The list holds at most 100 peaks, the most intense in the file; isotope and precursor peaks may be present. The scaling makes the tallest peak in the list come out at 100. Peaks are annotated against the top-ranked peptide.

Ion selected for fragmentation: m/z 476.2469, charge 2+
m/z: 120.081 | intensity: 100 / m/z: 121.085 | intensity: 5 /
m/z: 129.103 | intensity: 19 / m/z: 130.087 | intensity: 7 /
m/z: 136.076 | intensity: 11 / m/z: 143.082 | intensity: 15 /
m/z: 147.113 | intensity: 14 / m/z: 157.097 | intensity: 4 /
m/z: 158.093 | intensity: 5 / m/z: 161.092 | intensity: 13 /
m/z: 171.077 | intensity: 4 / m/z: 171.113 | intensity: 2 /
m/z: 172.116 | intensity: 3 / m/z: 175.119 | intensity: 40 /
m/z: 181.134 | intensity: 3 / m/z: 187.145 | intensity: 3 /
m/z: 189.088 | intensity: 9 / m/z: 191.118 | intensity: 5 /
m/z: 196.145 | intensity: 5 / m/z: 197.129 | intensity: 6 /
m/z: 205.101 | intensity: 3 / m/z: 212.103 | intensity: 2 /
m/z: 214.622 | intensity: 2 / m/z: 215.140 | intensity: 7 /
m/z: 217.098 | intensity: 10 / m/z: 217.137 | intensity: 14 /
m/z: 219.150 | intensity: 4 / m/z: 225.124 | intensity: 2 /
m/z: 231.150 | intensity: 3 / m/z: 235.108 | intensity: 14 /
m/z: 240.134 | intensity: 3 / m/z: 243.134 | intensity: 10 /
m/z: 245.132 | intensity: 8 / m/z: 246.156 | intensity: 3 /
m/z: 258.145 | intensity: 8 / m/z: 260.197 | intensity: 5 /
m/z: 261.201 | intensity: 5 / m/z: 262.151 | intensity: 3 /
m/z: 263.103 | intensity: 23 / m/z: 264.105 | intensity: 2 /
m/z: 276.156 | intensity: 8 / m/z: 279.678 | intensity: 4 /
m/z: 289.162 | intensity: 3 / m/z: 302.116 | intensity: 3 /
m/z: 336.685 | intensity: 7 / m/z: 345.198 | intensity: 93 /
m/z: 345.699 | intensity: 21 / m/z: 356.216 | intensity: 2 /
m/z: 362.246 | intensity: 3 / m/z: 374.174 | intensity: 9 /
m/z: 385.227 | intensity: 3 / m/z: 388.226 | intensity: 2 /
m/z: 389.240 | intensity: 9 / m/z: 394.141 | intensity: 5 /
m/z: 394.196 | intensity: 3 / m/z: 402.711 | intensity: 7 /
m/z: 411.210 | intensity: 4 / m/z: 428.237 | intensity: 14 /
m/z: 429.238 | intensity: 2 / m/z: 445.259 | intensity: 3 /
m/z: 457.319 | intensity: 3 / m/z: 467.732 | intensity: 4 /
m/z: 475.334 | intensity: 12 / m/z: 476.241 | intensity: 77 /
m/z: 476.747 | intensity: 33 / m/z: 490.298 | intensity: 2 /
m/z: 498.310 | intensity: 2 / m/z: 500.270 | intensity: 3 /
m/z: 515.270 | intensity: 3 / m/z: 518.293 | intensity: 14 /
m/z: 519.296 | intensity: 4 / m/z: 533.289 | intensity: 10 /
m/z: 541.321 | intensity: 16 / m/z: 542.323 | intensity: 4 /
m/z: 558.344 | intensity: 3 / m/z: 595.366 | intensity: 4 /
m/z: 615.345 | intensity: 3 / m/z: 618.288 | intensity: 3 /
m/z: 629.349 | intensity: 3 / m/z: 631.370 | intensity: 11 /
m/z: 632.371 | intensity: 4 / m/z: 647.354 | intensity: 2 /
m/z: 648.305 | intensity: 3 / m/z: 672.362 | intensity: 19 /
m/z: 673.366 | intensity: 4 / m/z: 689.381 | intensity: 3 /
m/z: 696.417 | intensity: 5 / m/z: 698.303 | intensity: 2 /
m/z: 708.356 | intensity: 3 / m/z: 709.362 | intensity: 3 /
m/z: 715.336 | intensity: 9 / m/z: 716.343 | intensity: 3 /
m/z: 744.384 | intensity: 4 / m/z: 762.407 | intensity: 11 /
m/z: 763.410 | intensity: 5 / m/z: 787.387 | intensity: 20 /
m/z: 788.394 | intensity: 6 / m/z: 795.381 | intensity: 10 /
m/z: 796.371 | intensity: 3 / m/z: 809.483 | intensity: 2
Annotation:
175.119 → y1
445.259 → y3
558.344 → y4
279.678 → y4^2
689.381 → y5
345.198 → y5^2
402.711 → y6^2
263.103 → b2
394.141 → b3
158.093 → y1-17
428.237 → y3-17
541.321 → y4-17
672.362 → y5-17
336.685 → y5-17^2
787.387 → y6-17
394.196 → y6-17^2
235.108 → a2
467.732 → precursor-17^2
217.137 → ML-28 internal
245.132 → ML internal
120.081 → F immonium
121.085 → F immonium 13C
264.105 → b2 13C
345.699 → y5^2 13C
429.238 → y3-17 13C
542.323 → y4-17 13C
673.366 → y5-17 13C
788.394 → y6-17 13C
Matches:
#1 FDMLNRR: 0.95
Intensity explained: 48% | Bond coverage: 5 of 6 | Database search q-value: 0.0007 | Observed mass: 950.479 Da | Specificity: one end was not made by the enzyme | Order not shown by the fragments: N5-R6

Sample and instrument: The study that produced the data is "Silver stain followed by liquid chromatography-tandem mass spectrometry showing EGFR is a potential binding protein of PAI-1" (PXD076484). The origin of the sample is Homo sapiens. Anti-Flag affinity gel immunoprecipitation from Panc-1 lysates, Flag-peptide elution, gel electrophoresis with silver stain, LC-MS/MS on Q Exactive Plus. The sample: strain: Panc-1; material: pancreatic ductal adenocarcinoma cells; treatment: pull-down with bait Flag-PAI-1; extract: anti-Flag immunoprecipitate. Digestion protease: trypsin. Note that the data were acquired on Q Exactive Plus with HCD fragmentation.